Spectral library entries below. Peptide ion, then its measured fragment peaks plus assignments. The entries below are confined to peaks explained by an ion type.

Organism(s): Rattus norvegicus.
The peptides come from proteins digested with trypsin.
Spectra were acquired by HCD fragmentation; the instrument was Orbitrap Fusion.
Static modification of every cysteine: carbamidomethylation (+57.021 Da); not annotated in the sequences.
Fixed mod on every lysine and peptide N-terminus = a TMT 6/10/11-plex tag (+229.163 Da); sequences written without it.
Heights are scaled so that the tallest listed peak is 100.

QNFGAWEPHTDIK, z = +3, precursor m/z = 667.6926
230.170=100.0[intact tag] 747.399=95.2[b5] 489.360=78.6[y2] 376.276=76.2[y1] 235.119=60.8[internal PH] 676.362=60.5[b4] 705.435=59.1[y4] 159.092=57.6[Imm-W] 719.405=35.3[a5] 604.387=33.4[y3]
933.475=32.4[b6] 1062.519=29.7[b7] 412.746=29.1[y5-18(2+)] 472.272=27.9[b2] 905.480=25.3[a6] 358.229=21.6[b1] 687.429=20.4[y4-18] 619.340=18.3[b3] 207.124=17.2[internal PH-28] 591.345=14.8[a3]
939.545=14.3[y6] 842.492=14.0[y5] 421.751=13.8[y5(2+)] 120.081=12.6[Imm-F] 330.234=10.9[a1] 239.114=9.4[internal HT] 451.193=9.3[internal PHTD] 1034.525=9.0[a7] 221.103=5.7[internal HT-18] 461.272=5.6[y6-18(2+)]
Chance of being right: 99%

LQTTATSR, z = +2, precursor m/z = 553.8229
230.170=100.0[intact tag] 764.390=59.8[y7] 175.119=57.2[y1] 744.447=57.2[b5] 673.409=56.6[b4] 343.255=46.5[b1] 471.314=46.4[b2] 544.818=43.7[precursor-18(2+)] 315.260=35.3[a1] 572.362=34.4[b3]
636.332=28.8[y6] 158.092=25.9[y1-17] 245.125=25.7[y2-17] 845.494=24.9[b6] 655.399=23.5[b4-18] 346.173=16.7[y3-17] 535.284=15.3[y5] 262.151=13.0[y2] 434.236=12.9[y4] 716.452=12.9[a5]
827.484=12.5[b6-18] 747.364=12.1[y7-17] 726.436=12.1[b5-18] 746.380=10.5[y7-18] 645.415=10.4[a4] 544.367=9.7[a3] 363.199=8.0[y3] 817.499=8.0[a6] 443.319=7.9[a2] 545.310=7.4[precursor-17(2+)]
914.515=5.9[b7-18] 230.114=5.6[internal QT] 417.210=4.9[y4-17] 212.103=4.9[internal QT-18] 932.528=4.8[b7]
Chance of being right: 99%

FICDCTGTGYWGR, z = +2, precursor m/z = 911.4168
230.170=100.0[intact tag] 377.239=38.9[b1] 159.091=34.7[Imm-W] 349.244=24.0[a1] 175.119=23.6[y1] 1057.452=23.3[y9] 765.381=20.2[b4] 136.075=15.6[Imm-Y] 490.323=13.4[b2] 401.193=11.5[y3-17]
925.413=8.1[b5] 120.081=8.1[Imm-F] 276.064=7.8[internal CD] 897.418=7.6[y8] 232.140=7.3[y2] 462.328=6.8[a2] 638.308=6.5[y5] 650.357=6.5[b3] 1172.479=5.7[y10] 158.092=5.7[y1-17]
133.043=5.6[Imm-C(cam)] 389.149=5.6[internal ICD] 436.096=5.4[internal CDC] 274.122=4.7[internal IC] 350.149=4.6[internal YW] 1332.510=4.0[y11] 796.378=4.0[y7]
Chance of being right: 99%

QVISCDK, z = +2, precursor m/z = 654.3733
230.170=100.0[intact tag] 358.229=80.1[b1] 457.297=54.8[b2] 376.276=51.2[y1] 738.365=40.3[y4] 330.234=32.0[a1] 570.381=25.8[b3] 851.449=22.7[y5] 932.471=19.7[b6] 950.516=18.5[y6]
429.302=18.5[a2] 651.334=12.5[y3] 657.414=9.5[b4] 491.303=9.3[y2] 542.386=5.2[a3] 645.861=4.0[precursor-17(2+)] 817.443=3.2[b5] 789.451=3.2[a5] 799.436=2.5[b5-18] 915.441=1.8[b6-17]
639.404=1.7[b4-18] 629.417=1.6[a4]
Chance of being right: 99%

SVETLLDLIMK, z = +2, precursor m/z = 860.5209
987.555=100.0[b7] 230.170=64.3[intact tag] 646.361=46.9[b4] 507.316=45.0[y2] 545.313=44.2[b3] 317.202=38.0[b1] 759.445=37.0[b5] 376.276=35.4[y1] 733.484=32.3[y4] 1100.639=30.4[b8]
416.271=22.0[b2] 620.400=19.9[y3] 848.511=18.7[y5] 388.276=17.5[a2] 872.529=16.5[b6] 961.595=15.6[y6] 1213.722=13.9[b9] 731.450=12.0[a5] 289.207=11.1[a1] 628.350=10.5[b4-18]
517.318=10.0[a3] 618.366=9.6[a4] 741.434=8.5[b5-18] 1074.678=7.9[y7] 1175.726=7.8[y8] 851.515=7.1[precursor-18(2+)] 342.202=6.9[internal LLD] 969.544=6.2[b7-18] 1304.769=6.0[y9] 443.250=4.1[internal VETL]
229.118=4.1[internal VE] 1072.644=4.0[a8] 398.260=3.9[b2-18] 1344.763=3.0[b10] 1082.631=2.5[b8-18] 1403.836=2.5[y10] 455.286=2.2[internal LLDL] 844.532=2.1[a6] 1185.728=2.0[a9] 1195.711=2.0[b9-18]
1286.759=2.0[y9-18]
Chance of being right: 99%